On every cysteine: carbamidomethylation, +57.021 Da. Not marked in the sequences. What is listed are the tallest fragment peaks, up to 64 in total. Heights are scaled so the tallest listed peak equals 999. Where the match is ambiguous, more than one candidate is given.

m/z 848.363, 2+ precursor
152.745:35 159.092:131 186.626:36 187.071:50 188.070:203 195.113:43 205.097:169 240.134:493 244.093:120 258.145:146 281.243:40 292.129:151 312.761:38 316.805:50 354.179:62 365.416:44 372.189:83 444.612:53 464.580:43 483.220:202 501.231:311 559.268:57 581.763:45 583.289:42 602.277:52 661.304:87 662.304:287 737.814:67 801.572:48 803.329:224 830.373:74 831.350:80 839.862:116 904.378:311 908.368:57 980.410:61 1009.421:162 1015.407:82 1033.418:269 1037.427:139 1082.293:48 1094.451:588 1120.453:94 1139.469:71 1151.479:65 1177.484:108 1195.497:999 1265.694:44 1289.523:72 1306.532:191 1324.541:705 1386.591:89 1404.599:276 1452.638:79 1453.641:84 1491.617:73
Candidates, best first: {"GGEKETGGGRESGSDSW": "99%"}
Mods: none; Calculated monoisotopic mass: 1694.7132 Da; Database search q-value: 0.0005; Source protein: Putative aldehyde dehydrogenase family 7 member A1 homolog (alh-9, P46562); Location: 489-505; Organism: Caenorhabditis elegans; Measured neutral mass: 1694.711 Da
Ion assignments:
  159.092 immonium W
  187.071 GE internal
  205.097 y1
  240.134 EK-H2O internal
  244.093 b3
  258.145 EK internal
  292.129 y2
  354.179 b4-H2O
  372.189 b4
  483.220 b5-H2O
  501.231 b5
  602.277 b6
  980.410 y9
  1037.427 y10
  1094.451 y11
  1177.484 y12-H2O
  1195.497 y12
  1306.532 y13-H2O
  1324.541 y13
  1386.591 b15-H2O
  1404.599 b15
  1452.638 y14
  1453.641 y14 13C

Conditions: The biological material was derived from Caenorhabditis elegans. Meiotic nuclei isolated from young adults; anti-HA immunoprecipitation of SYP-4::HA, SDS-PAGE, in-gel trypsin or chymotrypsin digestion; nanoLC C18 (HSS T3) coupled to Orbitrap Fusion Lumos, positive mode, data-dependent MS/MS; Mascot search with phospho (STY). The sample: strain: syp-4::ha(ie29); gfp::cosa-1(meIs8); genotype: HA-tagged SYP-4, GFP-tagged COSA-1; material: meiotic nuclei from germline; time: young adult (48 hours after L1); medium: peptone-enriched nematode growth medium with E. coli OP50; treatment: bait: anti-HA antibody (SYP-4::HA); extract: anti-HA immunoprecipitation, in-gel digestion. Digestion: chymotrypsin.